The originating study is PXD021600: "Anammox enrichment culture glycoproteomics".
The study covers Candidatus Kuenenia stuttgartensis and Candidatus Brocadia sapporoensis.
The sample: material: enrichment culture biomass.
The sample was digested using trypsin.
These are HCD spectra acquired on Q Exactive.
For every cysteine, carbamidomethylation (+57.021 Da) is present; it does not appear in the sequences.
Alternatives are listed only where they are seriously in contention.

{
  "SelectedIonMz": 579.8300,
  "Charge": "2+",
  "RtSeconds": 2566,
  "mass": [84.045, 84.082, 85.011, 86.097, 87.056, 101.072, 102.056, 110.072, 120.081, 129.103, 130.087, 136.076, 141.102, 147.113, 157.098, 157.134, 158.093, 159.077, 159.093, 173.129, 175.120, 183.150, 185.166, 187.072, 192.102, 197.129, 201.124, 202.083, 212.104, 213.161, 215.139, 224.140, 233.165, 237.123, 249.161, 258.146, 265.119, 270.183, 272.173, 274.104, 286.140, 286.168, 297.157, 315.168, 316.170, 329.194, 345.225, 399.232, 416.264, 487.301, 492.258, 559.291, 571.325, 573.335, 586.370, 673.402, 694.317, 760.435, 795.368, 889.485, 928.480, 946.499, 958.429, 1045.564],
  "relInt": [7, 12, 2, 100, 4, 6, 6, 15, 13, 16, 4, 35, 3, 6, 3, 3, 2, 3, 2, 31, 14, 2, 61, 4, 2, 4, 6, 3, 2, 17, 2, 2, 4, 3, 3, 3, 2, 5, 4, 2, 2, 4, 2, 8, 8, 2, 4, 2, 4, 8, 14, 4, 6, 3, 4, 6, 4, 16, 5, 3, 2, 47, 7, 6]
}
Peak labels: [(175.120, "y1"), (345.225, "y3"), (416.264, "y4"), (487.301, "y5"), (586.370, "y6"), (673.402, "y7"), (760.435, "y8"), (889.485, "y9"), (946.499, "y10"), (1045.564, "y11"), (213.161, "b2"), (270.183, "b3"), (158.093, "y1-NH3"), (185.166, "a2"), (129.103, "internal VG-CO"), (157.098, "internal VG"), (159.077, "internal GE-CO"), (187.072, "internal GE"), (258.146, "internal SVA"), (274.104, "internal GES"), (286.140, "internal VGE"), (84.045, "imm(E-H2O)"), (86.097, "imm(L/I)"), (102.056, "imm(E)")]
Hits:
  IVGESSVAAGIR [99%]
Modified residues: none
Formula: C49H87N15O17
Error: +4.3 ppm
Share of listed intensity explained: 58%
Backbone bonds with an ion: 10 of 11
Protein: Alanine--tRNA ligase (alaS, Q1PYI8)
Precursor neutral mass: 1157.645 Da
Residues whose order the peaks leave open: G10-I11